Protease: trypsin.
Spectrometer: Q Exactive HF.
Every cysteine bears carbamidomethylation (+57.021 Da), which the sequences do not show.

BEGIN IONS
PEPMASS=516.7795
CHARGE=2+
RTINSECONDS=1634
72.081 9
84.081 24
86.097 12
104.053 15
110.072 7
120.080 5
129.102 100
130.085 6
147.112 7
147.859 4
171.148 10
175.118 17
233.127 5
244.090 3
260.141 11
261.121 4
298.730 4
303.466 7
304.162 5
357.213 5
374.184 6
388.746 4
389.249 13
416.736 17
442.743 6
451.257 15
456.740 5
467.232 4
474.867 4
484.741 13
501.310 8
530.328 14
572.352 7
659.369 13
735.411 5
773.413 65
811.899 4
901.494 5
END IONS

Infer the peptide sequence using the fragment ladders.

The precursor appears at m/z 516.7795 with charge 2+; its neutral mass is 1031.544 Da.

Start at 19.018 (water plus a proton) and follow the y series from the C-terminus:
y1 175.118: +156.100 = R
y2 304.162: +129.044 = E
y4 530.328: +226.166 = a gap consistent with L/I + L/I
y5 659.369: +129.041 = E
y6 773.413: +114.044 = N
Difference between MH+ and the last y ion: 259.14 = a gap that fits K + M (order open)

For the b series, read from the N-terminus and start from a proton (1.007):
b2 260.141: +259.134 = a gap that fits K + M (order open)
b3 374.184: +114.043 = N

Reading, N- to C-terminus: {259.134}NE{226.166}ER (unresolved stretches are given as masses).

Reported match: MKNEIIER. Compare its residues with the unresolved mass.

The gap of 259.134 is MK, calculated 259.135.
The gap of 226.166 is II, calculated 226.168.
The peptide's calculated mass is 1031.543 Da.

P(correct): 0.99
Fragment assignments: imm(K-NH3) 84.081 | imm(L/I) 86.097 | imm(M) 104.053 | y1 175.118 | b2 260.141 | y2 304.162 | b3 374.184 | y7-NH3 2+ 442.743 | y7 2+ 451.257 | y4 530.328 | y5 659.369 | y6 773.413